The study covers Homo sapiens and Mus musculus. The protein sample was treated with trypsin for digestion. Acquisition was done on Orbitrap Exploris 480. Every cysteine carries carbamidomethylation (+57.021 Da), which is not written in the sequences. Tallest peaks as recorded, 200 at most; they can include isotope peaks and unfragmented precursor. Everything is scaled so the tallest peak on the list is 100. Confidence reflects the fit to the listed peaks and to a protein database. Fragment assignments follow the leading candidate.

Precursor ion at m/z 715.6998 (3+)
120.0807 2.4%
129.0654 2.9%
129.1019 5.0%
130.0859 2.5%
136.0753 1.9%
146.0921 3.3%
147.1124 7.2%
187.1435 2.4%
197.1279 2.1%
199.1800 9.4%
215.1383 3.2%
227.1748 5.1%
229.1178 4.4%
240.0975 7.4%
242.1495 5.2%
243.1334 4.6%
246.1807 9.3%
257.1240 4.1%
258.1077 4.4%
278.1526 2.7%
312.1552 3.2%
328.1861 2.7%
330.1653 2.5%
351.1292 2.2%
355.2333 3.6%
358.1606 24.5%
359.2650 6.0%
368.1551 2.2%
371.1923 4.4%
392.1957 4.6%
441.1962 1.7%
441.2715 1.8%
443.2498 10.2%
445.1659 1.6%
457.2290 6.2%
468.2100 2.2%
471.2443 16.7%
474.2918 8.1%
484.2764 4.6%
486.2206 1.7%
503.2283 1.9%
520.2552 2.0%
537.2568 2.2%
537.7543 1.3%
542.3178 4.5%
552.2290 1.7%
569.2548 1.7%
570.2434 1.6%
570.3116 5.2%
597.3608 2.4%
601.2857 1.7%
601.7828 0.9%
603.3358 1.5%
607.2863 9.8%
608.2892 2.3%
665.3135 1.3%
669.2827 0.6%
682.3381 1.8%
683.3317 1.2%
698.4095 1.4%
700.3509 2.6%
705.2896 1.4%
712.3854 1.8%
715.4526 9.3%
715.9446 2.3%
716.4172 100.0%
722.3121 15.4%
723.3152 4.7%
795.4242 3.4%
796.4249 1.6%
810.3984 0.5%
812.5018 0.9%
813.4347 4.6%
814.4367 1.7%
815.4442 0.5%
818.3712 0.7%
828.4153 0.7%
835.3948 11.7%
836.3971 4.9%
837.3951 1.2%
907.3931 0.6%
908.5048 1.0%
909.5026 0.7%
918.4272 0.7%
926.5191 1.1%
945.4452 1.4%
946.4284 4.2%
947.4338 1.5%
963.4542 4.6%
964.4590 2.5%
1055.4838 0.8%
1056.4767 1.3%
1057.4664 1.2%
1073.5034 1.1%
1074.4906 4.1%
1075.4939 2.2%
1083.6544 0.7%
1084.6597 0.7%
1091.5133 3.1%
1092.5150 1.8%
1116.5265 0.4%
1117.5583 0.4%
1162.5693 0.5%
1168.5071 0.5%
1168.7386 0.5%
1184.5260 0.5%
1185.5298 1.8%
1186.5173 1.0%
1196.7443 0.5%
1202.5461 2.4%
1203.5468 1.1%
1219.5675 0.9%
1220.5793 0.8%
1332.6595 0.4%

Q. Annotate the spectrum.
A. y1 +K 147.11 | y2 +M 278.15 | y3 +N 392.20 | y4 +Q 520.26 | y5 +S 607.29 | y6 +D 722.31 | y7 +L 835.39 | y8 +Q 963.45 | y9 +Q 1091.51 | y10 +Q 1219.57 | y11 +L 1332.66 | b2 +LL 227.17 | b3 +Q 355.23 | b4 +E 484.28 | b5 +L 597.36 | b6 +D 712.39 | b7 +T 813.43 | b8 +L 926.52 | y1-H2O 129.10 | y1-NH3 130.09 | y4-NH3 503.23 | y6-NH3 705.29 | y7-NH3 818.37 | y8-H2O 945.45 | y8-NH3 946.43 | y9-H2O 1073.50 | y9-NH3 1074.49 | y9-H2O^2+ 537.26 | y10-NH3 1202.55 | y10-H2O^2+ 601.29 | b7-H2O 795.42 | b8-H2O 908.50 | a2 199.18 | int LDT-H2O 312.16 | int LDT 330.17 | int ELD 358.16 | int LQE 371.19 | int LDTL 443.25 | int DSQN 445.17 | int QELD 486.22 | y9-H2O^2+ iso1 537.75 | y10-H2O^2+ iso1 601.78 | y5 iso1 608.29 | y6 iso1 723.32 | b7-H2O iso1 796.42 | b7 iso1 814.44 | b7 iso2 815.44 | y7 iso1 836.40 | y7 iso2 837.40 | b8-H2O iso1 909.50 | y8-NH3 iso1 947.43 | y8 iso1 964.46 | y9-NH3 iso1 1075.49 | y9 iso1 1092.52 | y10-NH3 iso1 1203.55 | y10 iso1 1220.58

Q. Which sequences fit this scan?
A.
1. LLQELDTLQQQLDSQNMK	0.99

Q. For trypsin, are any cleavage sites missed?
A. None.

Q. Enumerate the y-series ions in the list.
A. y1, y2, y3, y4, y5, y6, y7, y8, y9, y10 and y11.

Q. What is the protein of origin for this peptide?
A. Intraflagellar transport protein 74 homolog (IFT74, Q96LB3, Homo sapiens), residues 240 to 257.

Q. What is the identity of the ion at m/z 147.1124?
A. At m/z 147.1124: y1, corresponding to the last residue (K), charge 1+.